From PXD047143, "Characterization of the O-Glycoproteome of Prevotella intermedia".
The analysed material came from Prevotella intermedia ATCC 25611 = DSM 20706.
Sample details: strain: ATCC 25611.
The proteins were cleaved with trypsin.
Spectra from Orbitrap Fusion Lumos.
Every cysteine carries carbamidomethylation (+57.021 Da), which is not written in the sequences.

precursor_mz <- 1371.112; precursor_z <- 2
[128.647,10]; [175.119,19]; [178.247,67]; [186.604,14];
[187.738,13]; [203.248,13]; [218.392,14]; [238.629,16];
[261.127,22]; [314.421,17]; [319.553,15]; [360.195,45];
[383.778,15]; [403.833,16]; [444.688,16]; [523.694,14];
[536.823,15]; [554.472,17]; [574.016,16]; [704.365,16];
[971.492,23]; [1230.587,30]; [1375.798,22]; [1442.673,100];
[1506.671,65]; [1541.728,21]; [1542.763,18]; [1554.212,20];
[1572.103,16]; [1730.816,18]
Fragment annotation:
mz,ion
175.119,y1 +R
1506.671,y12
261.127,b2 +M(+15.99)L
360.195,b3 +V
971.492,y8-CH4SO
1230.587,y10-CH4SO
1442.673,y12-CH4SO
Best match: M(+15.99)LVCAEDLGMVPDCVAWVM(+15.99)DELR
Confidence: uncertain, 60%
Measured neutral mass: 2740.209 Da